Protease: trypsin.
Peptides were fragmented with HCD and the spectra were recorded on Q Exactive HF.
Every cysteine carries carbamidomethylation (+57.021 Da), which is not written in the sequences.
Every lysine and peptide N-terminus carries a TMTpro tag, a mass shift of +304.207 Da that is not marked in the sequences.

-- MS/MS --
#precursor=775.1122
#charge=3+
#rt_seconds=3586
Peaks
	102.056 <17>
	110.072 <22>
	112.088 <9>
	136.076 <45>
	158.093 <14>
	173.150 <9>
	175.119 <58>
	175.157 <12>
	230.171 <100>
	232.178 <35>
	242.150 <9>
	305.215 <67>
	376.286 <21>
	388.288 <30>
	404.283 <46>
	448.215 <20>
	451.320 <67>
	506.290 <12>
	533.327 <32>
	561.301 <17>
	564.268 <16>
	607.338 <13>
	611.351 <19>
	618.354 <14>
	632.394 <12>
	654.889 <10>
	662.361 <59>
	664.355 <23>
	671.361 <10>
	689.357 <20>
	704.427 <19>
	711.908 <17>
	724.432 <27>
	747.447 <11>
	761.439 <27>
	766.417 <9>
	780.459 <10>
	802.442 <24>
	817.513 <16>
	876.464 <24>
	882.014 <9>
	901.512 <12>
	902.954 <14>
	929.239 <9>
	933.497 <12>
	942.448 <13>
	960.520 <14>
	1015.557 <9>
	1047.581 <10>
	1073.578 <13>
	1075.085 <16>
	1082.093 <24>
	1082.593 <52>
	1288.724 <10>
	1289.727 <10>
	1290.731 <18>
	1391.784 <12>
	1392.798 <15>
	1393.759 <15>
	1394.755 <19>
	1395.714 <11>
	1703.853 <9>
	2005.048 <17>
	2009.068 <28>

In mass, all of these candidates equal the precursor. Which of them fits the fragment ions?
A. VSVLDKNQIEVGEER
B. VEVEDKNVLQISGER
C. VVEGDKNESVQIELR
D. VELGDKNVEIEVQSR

Pick B, VEVEDKNVLQISGER. Matched fragment ions of the b and y series: 4 for A, 17 for B, 5 for C and 6 for D.

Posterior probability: 99%
Matched peaks: 102.056 immonium E; 112.088 immonium R-NH3; 158.093 y1-NH3; 175.119 y1; 305.215 intact tag; 376.286 a1; 404.283 b1; 448.215 y4; 533.327 b2; 561.301 y5; 632.394 b3; 654.889 b6(2+); 689.357 y6; 711.908 b7(2+); 724.432 y10(2+); 761.439 b4; 802.442 y7; 876.464 b5; 882.014 b10(2+); 901.512 y8; 960.520 y14(2+); 1015.557 y9